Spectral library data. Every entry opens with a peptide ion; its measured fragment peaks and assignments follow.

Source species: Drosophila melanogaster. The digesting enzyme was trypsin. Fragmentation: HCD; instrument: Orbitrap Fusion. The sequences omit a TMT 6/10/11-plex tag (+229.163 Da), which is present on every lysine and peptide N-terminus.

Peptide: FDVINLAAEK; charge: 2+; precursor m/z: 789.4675
173.149 (0.02); 175.156 (0.02); 176.159 (0.03); 186.153 (0.03); 188.159 (0.04); 228.134 (0.03) "int. IN"
229.166 (0.02); 230.170 (0.66) "cleaved tag"; 248.180 (0.02); 299.171 (0.02) "int. NLA"; 313.243 (0.02); 327.202 (0.01) "int. VIN"
330.269 (0.01); 349.243 (0.10) "a1"; 376.275 (0.34) "y1"; 377.238 (0.14) "b1"; 394.264 (0.02); 395.248 (0.01)
420.280 (0.05); 442.228 (0.01) "int. DVIN"; 487.306 (0.02) "y2-H2O"; 491.261 (0.03); 492.264 (1.00) "b2"; 505.317 (0.19) "y2"
563.338 (0.11) "a3"; 576.354 (0.30) "y3"; 590.353 (0.01); 591.333 (0.48) "b3"; 647.391 (0.33) "y4"; 676.422 (0.06) "a4"
704.417 (0.29) "b4"; 717.392 (0.01); 721.442 (0.02); 757.962 (0.06); 760.475 (0.17) "y5"; 770.460 (0.01)
773.441 (0.02); 780.462 (0.04) "precursor-H2O 2+"; 780.956 (0.09) "precursor-NH3 2+"; 817.455 (0.01); 818.459 (0.44) "b5"; 840.464 (0.02)
857.490 (0.03) "y6-NH3"; 874.518 (0.31) "y6"; 885.487 (0.03); 903.549 (0.07) "a6"; 931.543 (0.26) "b6"; 974.587 (0.02) "a7"
985.553 (0.02) "b7-NH3"; 987.602 (0.19) "y7"; 998.571 (0.03); 1002.580 (0.22) "b7"; 1073.617 (0.10) "b8"; 1086.670 (0.14) "y8"
1201.697 (0.09) "y9"; 1202.661 (0.07) "b9"; 1220.670 (0.03); 1348.764 (0.05); 1402.782 (0.02); 1403.779 (0.03)
1405.788 (0.03); 1419.801 (0.07); 1420.801 (0.17); 1422.808 (0.16)
Reliability: 0.99

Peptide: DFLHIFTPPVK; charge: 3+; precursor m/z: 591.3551
120.081 (0.03) "imm(F)"; 169.134 (0.03) "int. PV-CO"; 171.113 (0.03) "int. TP-CO"; 181.097 (0.01) "int. TP-H2O"; 195.113 (0.01) "int. PP"; 197.128 (0.01) "int. PV"
199.108 (0.01) "int. TP"; 223.155 (0.02) "int. LH-CO"; 230.170 (0.13) "cleaved tag"; 233.165 (0.02) "int. FL-CO"; 248.181 (0.03); 249.123 (0.01) "int. FT"
251.150 (0.02) "int. LH"; 261.160 (0.01) "int. FL"; 273.212 (0.01); 286.702 (0.15) "y3 2+"; 294.181 (0.02) "int. PPV"; 312.192 (0.01)
335.228 (0.24) "y4 2+"; 344.196 (0.01); 345.197 (0.20) "b1"; 349.713 (0.02); 357.710 (0.16); 371.206 (0.01)
371.708 (0.72) "b4 2+"; 376.275 (0.30) "y1"; 398.218 (0.02) "int. FLH"; 414.252 (0.03); 428.249 (0.11) "b5 2+"; 475.344 (0.12) "y2"
485.328 (0.01); 487.786 (0.01); 492.265 (0.21) "b2"; 501.784 (0.02) "b6 2+"; 511.323 (0.01); 512.323 (0.01)
514.331 (0.02); 543.302 (0.05) "b7-H2O 2+"; 545.277 (0.01); 569.332 (0.02); 571.394 (0.01); 572.397 (0.62) "y3"
577.354 (0.12) "a3"; 604.346 (0.02); 605.349 (1.00) "b3"; 651.439 (0.01) "y4-H2O"; 668.447 (0.02); 669.449 (0.78) "y4"
698.418 (0.02); 714.413 (0.12) "a4"; 726.470 (0.03); 741.405 (0.02); 742.408 (0.46) "b4"; 752.486 (0.01) "y5-H2O"
770.497 (0.12) "y5"; 827.497 (0.03) "a5"; 855.492 (0.07) "b5"; 873.541 (0.01); 899.555 (0.01) "y6-H2O"; 917.565 (0.06) "y6"
974.567 (0.01) "a6"; 1002.561 (0.04) "b6"; 1085.597 (0.02) "b7-H2O"
Reliability: 0.99

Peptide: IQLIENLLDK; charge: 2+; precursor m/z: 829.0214
120.081 (0.05); 173.150 (0.03); 175.156 (0.03); 176.160 (0.05); 188.160 (0.04); 230.170 (1.00) "cleaved tag"
240.098 (0.02); 242.150 (0.04) "int. QL"; 248.181 (0.02); 258.108 (0.04); 313.244 (0.03); 315.259 (0.26) "a1"
330.270 (0.02); 343.254 (0.40) "b1"; 357.177 (0.03) "int. IEN"; 376.275 (0.78) "y1"; 443.317 (0.06) "a2"; 471.312 (0.53) "b2"
491.302 (0.19) "y2"; 505.318 (0.12); 528.784 (0.04); 556.402 (0.12) "a3"; 564.303 (0.06); 584.397 (0.36) "b3"
604.387 (0.18) "y3"; 618.402 (0.05); 620.845 (0.04); 669.486 (0.03) "a4"; 678.359 (0.29); 697.481 (0.18) "b4"
705.435 (0.07); 717.471 (0.09) "y4"; 751.893 (0.10); 802.416 (0.03); 806.483 (0.04); 814.487 (0.02) "y5-NH3"
816.415 (0.14); 820.511 (0.04) "precursor-NH3 2+"; 821.008 (0.05) "precursor-NH3 2+ isotope"; 824.929 (0.03); 826.524 (0.13) "b5"; 831.514 (0.16) "y5"
880.443 (0.08); 893.514 (0.05); 940.567 (0.12) "b6"; 942.550 (0.04) "y6-H2O"; 944.965 (0.13); 960.557 (0.20) "y6"
964.551 (0.03); 1053.651 (0.07) "b7"; 1073.640 (0.13) "y7"; 1167.737 (0.02); 1186.724 (0.08) "y8"; 1187.727 (0.08) "y8 isotope"
1281.761 (0.04) "b9"; 1282.763 (0.04) "b9 isotope"; 1297.760 (0.04) "y9-NH3"; 1298.759 (0.05) "y9-NH3 isotope"; 1314.783 (0.06) "y9"; 1315.785 (0.08) "y9 isotope"
1428.868 (0.02); 1482.882 (0.03); 1498.905 (0.05); 1499.906 (0.13)
Reliability: 0.99

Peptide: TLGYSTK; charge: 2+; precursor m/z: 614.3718
136.076 (0.03) "imm(Y)"; 173.149 (0.07); 175.156 (0.04); 176.159 (0.07); 186.153 (0.06); 188.159 (0.07)
229.166 (0.03); 230.170 (1.00) "cleaved tag"; 248.180 (0.19); 273.212 (0.03); 287.191 (0.10); 301.207 (0.05)
303.222 (0.20) "a1"; 313.207 (0.04); 331.217 (0.51) "b1"; 372.244 (0.06); 376.275 (0.32) "y1"; 400.275 (0.03)
416.306 (0.11) "a2"; 426.291 (0.04) "b2-H2O"; 443.317 (0.03); 444.301 (0.26) "b2"; 471.312 (0.12); 473.328 (0.03) "a3"
477.323 (0.21) "y2"; 489.623 (0.03); 498.954 (0.03); 501.323 (0.27) "b3"; 541.968 (0.03); 564.355 (0.38) "y3"
567.831 (0.03); 592.358 (0.17); 605.365 (0.13) "precursor-H2O 2+"; 629.363 (0.12); 629.864 (0.17); 636.391 (0.17) "a4"
664.386 (0.24) "b4"; 664.900 (0.14); 665.402 (0.21); 678.897 (0.21); 679.399 (0.34); 723.423 (0.04) "a5"
727.418 (0.16) "y4"; 733.405 (0.02) "b5-H2O"; 742.406 (0.03); 747.928 (0.04); 751.418 (0.18) "b5"; 784.439 (0.49) "y5"
824.471 (0.04) "a6"; 834.456 (0.08) "b6-H2O"; 852.466 (0.09) "b6"; 870.476 (0.12); 897.524 (0.38) "y6"; 980.559 (0.03)
998.571 (0.26); 1025.586 (0.02); 1026.581 (0.04); 1028.591 (0.05); 1051.598 (0.03); 1052.595 (0.06)
1054.603 (0.07); 1069.608 (0.35); 1070.608 (0.63); 1072.615 (0.85)
Reliability: 0.99

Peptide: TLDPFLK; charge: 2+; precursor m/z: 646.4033
120.081 (0.08) "imm(F)"; 136.076 (0.05); 173.149 (0.03); 176.159 (0.04); 188.159 (0.03); 200.139 (0.04)
230.170 (0.45) "cleaved tag"; 240.098 (0.05); 241.082 (0.04); 245.128 (0.03) "int. PF"; 245.648 (0.03); 282.658 (0.07)
287.191 (0.04); 291.663 (0.09); 303.222 (0.07) "a1"; 315.259 (0.03); 331.217 (0.20) "b1"; 343.254 (0.07)
351.200 (0.03); 354.719 (0.04); 356.192 (0.05); 365.197 (0.08); 376.275 (0.44) "y1"; 400.716 (0.17)
416.307 (0.04) "a2"; 426.291 (0.05) "b2-H2O"; 444.301 (0.11) "b2"; 481.272 (0.04); 487.344 (0.04); 489.359 (0.15) "y2"
490.289 (0.16); 539.339 (0.21); 558.326 (0.03); 559.328 (0.97) "b3"; 573.359 (0.06); 576.354 (0.04)
578.363 (0.04); 582.319 (0.04); 609.363 (0.06); 636.428 (0.06) "y3"; 637.358 (0.22); 650.371 (0.03)
668.381 (0.13); 672.428 (0.08); 708.431 (0.05); 729.388 (0.04); 733.481 (1.00) "y4"; 736.426 (0.18)
775.453 (0.04) "a5"; 797.424 (0.08); 800.425 (0.06); 803.454 (0.06) "b5"; 848.508 (0.07) "y5"; 867.467 (0.07)
888.539 (0.03) "a6"; 908.456 (0.03); 916.534 (0.05) "b6"; 932.511 (0.03); 961.592 (0.05) "y6"; 996.509 (0.03)
1062.639 (0.04); 1133.676 (0.07); 1134.676 (0.14); 1136.683 (0.11)
Reliability: 0.99